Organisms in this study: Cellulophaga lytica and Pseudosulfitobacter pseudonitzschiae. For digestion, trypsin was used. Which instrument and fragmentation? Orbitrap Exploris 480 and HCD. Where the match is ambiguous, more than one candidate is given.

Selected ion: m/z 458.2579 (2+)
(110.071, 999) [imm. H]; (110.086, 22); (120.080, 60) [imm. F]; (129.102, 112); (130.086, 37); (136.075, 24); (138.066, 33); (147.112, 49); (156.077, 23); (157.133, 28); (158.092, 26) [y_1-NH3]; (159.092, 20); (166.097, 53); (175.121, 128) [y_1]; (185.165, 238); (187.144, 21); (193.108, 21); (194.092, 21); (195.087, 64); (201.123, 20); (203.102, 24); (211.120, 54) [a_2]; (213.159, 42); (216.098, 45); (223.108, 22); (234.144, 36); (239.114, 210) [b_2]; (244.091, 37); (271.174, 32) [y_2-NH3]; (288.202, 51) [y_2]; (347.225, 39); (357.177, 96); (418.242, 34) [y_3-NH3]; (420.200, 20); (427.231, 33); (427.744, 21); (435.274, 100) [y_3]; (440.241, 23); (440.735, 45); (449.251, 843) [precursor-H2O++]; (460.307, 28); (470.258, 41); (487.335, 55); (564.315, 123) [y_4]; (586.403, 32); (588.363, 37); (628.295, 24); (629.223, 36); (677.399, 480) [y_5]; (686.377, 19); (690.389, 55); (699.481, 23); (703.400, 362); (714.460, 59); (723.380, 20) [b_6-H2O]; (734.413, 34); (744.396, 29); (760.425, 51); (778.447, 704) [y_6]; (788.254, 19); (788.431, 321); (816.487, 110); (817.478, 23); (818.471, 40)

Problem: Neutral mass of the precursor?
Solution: 914.501 Da; that is (m/z − 1.00728) times 2.

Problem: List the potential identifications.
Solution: HTLEFLR
P(correct): 99%
Alternative assignments: none